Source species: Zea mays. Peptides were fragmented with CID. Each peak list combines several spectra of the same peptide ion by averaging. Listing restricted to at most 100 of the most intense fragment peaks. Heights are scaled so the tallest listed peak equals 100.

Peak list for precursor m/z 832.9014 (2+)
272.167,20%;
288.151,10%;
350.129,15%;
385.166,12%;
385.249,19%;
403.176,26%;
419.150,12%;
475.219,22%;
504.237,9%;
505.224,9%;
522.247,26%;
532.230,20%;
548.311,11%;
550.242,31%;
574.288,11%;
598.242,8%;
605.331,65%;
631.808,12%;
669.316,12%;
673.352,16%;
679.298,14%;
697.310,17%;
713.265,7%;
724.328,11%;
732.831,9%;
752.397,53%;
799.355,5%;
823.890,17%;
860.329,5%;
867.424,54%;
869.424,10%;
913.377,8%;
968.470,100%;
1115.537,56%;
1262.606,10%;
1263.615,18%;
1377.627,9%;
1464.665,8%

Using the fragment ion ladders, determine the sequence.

With a charge of 2+, the precursor at m/z 832.9014 amounts to 1663.788 Da as a neutral molecule.

Starting from water plus a proton (19.018), the y series reads from the C-terminus:
y2 272.167: +253.149 = tentatively P + R, order unknown
y3 385.249: +113.082 = L/I
y4 548.311: +163.062 = Y
y5 605.331: +57.020 = G
y6 752.397: +147.066 = F
y7 867.424: +115.027 = D
y8 968.470: +101.046 = T
y9 1115.537: +147.067 = F
y10 1262.606: +147.069 = F
y11 1377.627: +115.021 = D
y12 1464.665: +87.038 = S
MH+ minus the last y ion: 200.13 = tentatively L/I + S, or T + V, order unknown

b series, reading in from the N-terminus, initial value a proton (1.007):
b? 288.151: +287.144 = tentatively M + R, or T + W, order unknown
b? 403.176: +115.025 = D
b? 550.242: +147.066 = F
b? 697.310: +147.068 = F
b? 913.377: +216.067 = tentatively D + T, or E + S, order unknown

So far the sequence reads <200.13>SDFFTDFGYL<253.149>, with masses in place of the unread parts. Leu and Ile weigh the same, so both are written L.

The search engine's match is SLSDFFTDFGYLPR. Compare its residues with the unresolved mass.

200.13 = SL (calculated 200.116)
253.149 = PR (calculated 253.154)
The whole peptide comes to 1663.788 Da, against 1663.788 measured.

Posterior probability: 99%
Annotated peaks: 968.47 is y8; 605.33 is y5; 1115.54 is y9; 867.42 is y7; 752.40 is y6; 550.24 is b5; 403.18 is b4; 522.25 is a5; 532.23 is b5-H2O; 272.17 is y2; 385.25 is y3; 697.31 is b6; 823.89 is precursor-H2O++; 350.13 is int(SDF); 679.30 is b6-H2O; 631.81 is y10++; 385.17 is b4-H2O; 669.32 is a6; 548.31 is y4; 1262.61 is y10; 288.15 is b3; 732.83 is y12++; 1377.63 is y11; 1464.67 is y12; 913.38 is b8